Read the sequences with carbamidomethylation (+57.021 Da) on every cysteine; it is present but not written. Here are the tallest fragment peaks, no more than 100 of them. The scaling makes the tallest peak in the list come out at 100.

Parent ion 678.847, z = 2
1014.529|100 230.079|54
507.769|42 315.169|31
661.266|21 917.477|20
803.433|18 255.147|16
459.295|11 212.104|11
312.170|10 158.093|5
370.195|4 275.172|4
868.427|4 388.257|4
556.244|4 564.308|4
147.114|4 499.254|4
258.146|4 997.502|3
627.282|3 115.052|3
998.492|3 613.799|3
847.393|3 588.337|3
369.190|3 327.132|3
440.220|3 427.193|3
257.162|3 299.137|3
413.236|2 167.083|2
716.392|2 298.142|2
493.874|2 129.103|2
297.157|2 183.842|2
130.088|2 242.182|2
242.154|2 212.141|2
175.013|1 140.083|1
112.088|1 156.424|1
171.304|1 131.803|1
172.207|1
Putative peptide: GGDLPNSQEALQK
Est. probability: 0.99
Modifications: none | Molecular formula: C56H93N17O22 | Calculated mass: 1355.6681 Da | Explained intensity: 69% | From protein: Putative hydrolase DDAH2 (DDAH2, O95865) | Position in protein: 239-251 | Observed mass: 1355.679 Da | Stretches of unproven order: none
Peaks accounted for: 147.114 y1, 275.172 y2, 388.257 y3, 459.295 y4, 588.337 y5, 716.392 y6, 803.433 y7, 917.477 y8, 1014.529 y9, 507.769 y9^2+, 564.308 y10^2+, 115.052 b2, 230.079 b3, 440.220 b5, 129.103 y1-H2O, 130.088 y1-NH3, 257.162 y2-H2O, 258.146 y2-NH3, 997.502 y9-NH3, 499.254 y9-NH3^2+, 212.104 int. PN, 242.154 int. LQ, 299.137 int. PNS, 427.193 int. PNSQ, 556.244 int. PNSQE

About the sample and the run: Species of origin: Homo sapiens. Fragmentation was carried out by HCD.